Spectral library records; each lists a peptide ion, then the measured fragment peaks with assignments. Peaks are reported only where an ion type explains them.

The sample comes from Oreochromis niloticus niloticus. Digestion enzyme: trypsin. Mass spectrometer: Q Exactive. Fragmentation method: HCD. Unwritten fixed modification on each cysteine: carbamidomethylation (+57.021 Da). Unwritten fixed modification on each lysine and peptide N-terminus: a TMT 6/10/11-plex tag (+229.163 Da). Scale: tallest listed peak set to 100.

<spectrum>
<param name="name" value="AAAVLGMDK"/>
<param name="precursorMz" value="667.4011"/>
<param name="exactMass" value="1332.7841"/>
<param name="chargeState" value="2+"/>
<x>230.171 273.213 301.208 372.246 376.277 443.283 542.352 655.438 679.367 712.459 792.451 958.524 962.555</x>
<ab>100 14 17 18 56 36 25 11 15 4 13 5 5</ab>
<label>"intact tag" "a1+" "b1+" "b2+" "y1+" "b3+" "b4+" "b5+" "y4+" "b6+" "y5+" "b8+" "y7+"</label>
</spectrum>
Assignment confidence: near certain

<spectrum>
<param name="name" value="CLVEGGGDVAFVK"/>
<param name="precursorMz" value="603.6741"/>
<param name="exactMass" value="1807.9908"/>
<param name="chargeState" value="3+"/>
<x>102.055 115.050 120.081 230.077 230.170 287.098 376.275 390.200 475.344 503.284 622.412 693.450 731.396 788.413 1017.486 1116.548</x>
<ab>6 7 54 7 100 17 83 10 51 18 40 31 24 5 58 4</ab>
<label>"imm. E" "int(GG)" "imm. F" "int(GGD)" "intact tag" "int(GGGD)" "y1+" "b1+" "y2+" "b2+" "y3+" "y4+" "b4+" "b5+" "b8+" "b9+"</label>
</spectrum>
Assignment confidence: very likely

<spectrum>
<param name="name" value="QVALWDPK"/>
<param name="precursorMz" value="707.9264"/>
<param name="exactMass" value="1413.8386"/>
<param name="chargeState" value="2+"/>
<x>159.092 230.171 330.235 358.229 376.277 429.303 457.298 473.330 500.340 528.336 588.357 613.426 641.420 774.437 827.501 887.520 941.525 942.527 958.558 1057.627</x>
<ab>2 29 8 24 7 5 15 100 2 18 4 2 14 3 3 2 2 31 3 2</ab>
<label>"imm. W" "intact tag" "a1+" "b1+" "y1+" "a2+" "b2+" "y2+" "a3+" "b3+" "y3+" "a4+" "b4+" "y4+" "b5+" "y5+" "y6-NH3+" "b6+" "y6+" "y7+"</label>
</spectrum>
Assignment confidence: near certain